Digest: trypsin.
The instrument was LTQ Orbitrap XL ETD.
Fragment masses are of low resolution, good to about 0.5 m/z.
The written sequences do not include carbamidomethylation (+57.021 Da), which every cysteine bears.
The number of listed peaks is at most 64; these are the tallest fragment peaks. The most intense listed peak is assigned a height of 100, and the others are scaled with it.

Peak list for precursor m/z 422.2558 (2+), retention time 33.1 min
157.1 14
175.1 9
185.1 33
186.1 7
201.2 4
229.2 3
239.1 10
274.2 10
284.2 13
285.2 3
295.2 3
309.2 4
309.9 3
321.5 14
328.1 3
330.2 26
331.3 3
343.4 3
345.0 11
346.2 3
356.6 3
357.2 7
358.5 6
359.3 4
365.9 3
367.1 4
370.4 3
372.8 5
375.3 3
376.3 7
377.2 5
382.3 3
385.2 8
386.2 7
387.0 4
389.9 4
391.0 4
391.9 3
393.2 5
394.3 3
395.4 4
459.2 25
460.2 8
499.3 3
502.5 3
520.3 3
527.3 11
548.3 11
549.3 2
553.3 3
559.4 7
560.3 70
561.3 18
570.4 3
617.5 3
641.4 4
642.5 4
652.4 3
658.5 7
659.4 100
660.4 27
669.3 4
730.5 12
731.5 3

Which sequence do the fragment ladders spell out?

Precursor m/z 422.2558, charge 2+, neutral mass 842.497 Da.

y ladder, starting at 19.018 for water plus a proton, read from the C-terminus:
y1 175.1: +156.1 = R
y2 274.2: +99.1 = V
y4 459.2: +185.0 = a mass that would fit A + N, or G + K/Q
y5 560.3: +101.1 = T
y6 659.4: +99.1 = V
y7 730.5: +71.1 = A
Remainder from the last y ion to MH+: 113.0 = L/I

b ladder as read from the N-terminus, with a proton (1.007) as the base:
b2 185.1: +184.1 = a mass that would fit A + L/I, or P + S
b3 284.2: +99.1 = V
b4 385.2: +101.0 = T
b5 499.3: +114.1 = N
b6 570.4: +71.1 = A
b7 669.3: +98.9 = V
Subtract the last b ion from the whole peptide (MH+, less water): 156.2 = R

The spectrum matches LAVTNAVR, whose calculated mass is 842.497 Da. Note that the steps do not separate L from I.

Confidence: secure
Assignments: 175.1 y1; 274.2 y2; 459.2 y4; 560.3 y5; 659.4 y6; 330.2 y6++; 730.5 y7; 185.1 b2; 284.2 b3; 385.2 b4; 499.3 b5; 570.4 b6; 669.3 b7; 328.1 y3-NH3; 553.3 b6-NH3; 652.4 b7-NH3; 157.1 y1-H2O or a2; 460.2 y4 M+1; 561.3 y5 M+1; 660.4 y6 M+1; 731.5 y7 M+1